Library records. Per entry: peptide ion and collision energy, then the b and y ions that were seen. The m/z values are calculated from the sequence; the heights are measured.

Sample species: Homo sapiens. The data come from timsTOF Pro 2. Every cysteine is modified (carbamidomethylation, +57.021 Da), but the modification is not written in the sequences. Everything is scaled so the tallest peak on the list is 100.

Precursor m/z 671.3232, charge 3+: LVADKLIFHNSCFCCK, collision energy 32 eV
'399.224','33' b4
'467.174','34' y3
'488.178','53' y7++
'527.319','59' b5
'556.707','100' y8++
'576.332','34' b10++
'614.242','12' y4
'640.403','27' b6
'686.783','51' y10++
'743.325','73' y11++
'807.373','43' y12++
'853.413','25' b14++
'861.305','24' y6
'900.405','69' y14++
'949.939','11' y15++
'975.348','53' y7
'1112.407','45' y8
'1259.475','47' y9

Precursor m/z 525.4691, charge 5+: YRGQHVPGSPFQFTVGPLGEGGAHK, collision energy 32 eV
'284.172','30' y2
'355.209','78' y3
'371.193','89' b6++
'377.193','67' b3
'433.230','49' y9++
'448.230','45' b8++
'469.252','25' y5
'491.746','58' b9++
'505.252','54' b4
'598.294','100' y6
'642.311','45' b5
'655.316','42' y7
'741.379','36' b6
'768.400','39' y8
'865.453','10' y9
'922.474','81' y10
'982.485','18' b9
'991.510','10' y20++
'1021.543','10' y11
'1122.590','10' y12

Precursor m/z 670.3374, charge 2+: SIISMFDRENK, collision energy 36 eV
'201.123','47' b2
'401.239','14' b4
'546.299','48' y4
'661.326','7' y5
'808.395','100' y6
'939.435','41' y7
'1026.467','32' y8
'1079.519','7' b9
'1139.551','29' y9

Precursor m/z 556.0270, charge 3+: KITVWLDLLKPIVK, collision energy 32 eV
'242.186','41' b2
'246.181','62' y2
'349.252','50' y6++
'442.302','100' b4
'456.318','68' y4
'584.413','53' y5
'612.889','27' y10++
'628.382','32' b5
'697.497','12' y6
'741.466','32' b6
'810.581','12' y7
'856.493','49' b7
'925.608','15' y8
'969.577','11' b8
'1038.692','12' y9
'1082.661','11' b9
'1224.771','11' y10

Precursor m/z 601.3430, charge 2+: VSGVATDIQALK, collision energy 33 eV
'260.197','100' y2
'331.234','71' y3
'459.293','14' y4
'572.377','86' y5
'687.404','19' y6
'788.451','27' y7
'859.488','60' y8
'958.557','14' y9
'1015.578','70' y10
'1102.610','35' y11

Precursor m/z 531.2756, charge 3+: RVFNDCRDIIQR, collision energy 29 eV
'303.178','10' y2
'400.741','23' y6++
'403.245','4' b3
'416.262','18' y3
'480.756','100' y7++
'529.346','31' y4
'532.241','42' b8++
'588.783','26' b9++
'595.291','30' y9++
'632.315','46' b5
'644.373','15' y5
'645.325','23' b10++
'718.359','11' y11++

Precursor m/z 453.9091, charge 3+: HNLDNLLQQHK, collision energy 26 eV
'252.109','100' b2
'412.230','23' y3
'480.220','39' b4
'594.263','37' b5
'653.373','63' y5
'707.347','19' b6

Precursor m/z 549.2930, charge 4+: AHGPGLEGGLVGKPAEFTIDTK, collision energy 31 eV
'248.160','36' y2
'363.178','64' b4
'363.187','47' y3
'476.271','34' y4
'511.264','53' y9++
'533.283','54' b6
'575.311','52' y10++
'577.319','72' y5
'653.356','38' y12++
'662.326','12' b7
'719.347','28' b8
'724.388','41' y6
'776.369','58' b9
'853.430','13' y7
'889.453','21' b10
'924.467','51' y8
'1021.520','100' y9
'1149.615','12' y10

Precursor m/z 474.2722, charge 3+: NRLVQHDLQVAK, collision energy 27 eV
'317.218','15' y3
'374.714','49' b6++
'384.235','60' b3
'432.228','16' b7++
'483.304','67' b4
'488.770','95' b8++
'552.799','43' b9++
'602.333','55' b10++
'611.362','100' b5
'1104.591','51' b9

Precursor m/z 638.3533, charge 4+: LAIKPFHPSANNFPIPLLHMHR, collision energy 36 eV
'443.218','32' y3
'452.253','43' y7++
'496.290','48' b9++
'531.808','34' b10++
'557.321','100' y9++
'580.277','61' y4
'588.830','37' b11++
'645.851','90' b12++
'693.361','69' y5
'719.385','37' b13++
'806.445','48' y6
'807.488','29' b7
'824.454','13' b15++
'903.498','14' y7
'904.540','37' b8
'1016.582','10' y8
'1113.635','15' y9
'1374.746','19' y11